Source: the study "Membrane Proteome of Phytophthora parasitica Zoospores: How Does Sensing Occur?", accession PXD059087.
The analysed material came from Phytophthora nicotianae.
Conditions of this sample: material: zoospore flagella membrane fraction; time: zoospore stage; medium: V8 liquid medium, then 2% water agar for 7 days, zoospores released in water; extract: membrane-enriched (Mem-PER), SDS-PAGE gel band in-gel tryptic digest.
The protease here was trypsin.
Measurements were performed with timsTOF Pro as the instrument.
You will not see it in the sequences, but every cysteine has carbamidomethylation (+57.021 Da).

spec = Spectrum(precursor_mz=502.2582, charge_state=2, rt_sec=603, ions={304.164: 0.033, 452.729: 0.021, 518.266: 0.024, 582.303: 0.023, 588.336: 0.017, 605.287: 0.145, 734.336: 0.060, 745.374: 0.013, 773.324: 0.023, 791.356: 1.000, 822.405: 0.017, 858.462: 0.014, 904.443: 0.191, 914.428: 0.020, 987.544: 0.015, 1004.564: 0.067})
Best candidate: VIGESVDER (secure)
Molecular formula: C41H70N12O17; Theoretical neutral mass: 1002.4982 Da; Precursor error: +3.6 ppm; Share of listed intensity explained: 88%; Cleavages seen: 6 of 8; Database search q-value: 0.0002; Protein's organism: Phytophthora nicotianae; Neutral mass: 1002.502 Da; Cleavage: one end was not made by the enzyme; Order not shown by the fragments: V6-D7, E8-R9
Fragment annotation: {"y2 +ER": 304.164, "y4 +VD": 518.266, "y5 +S": 605.287, "y6 +E": 734.336, "y7 +G": 791.356, "y8 +I": 904.443, "y8 2+": 452.729}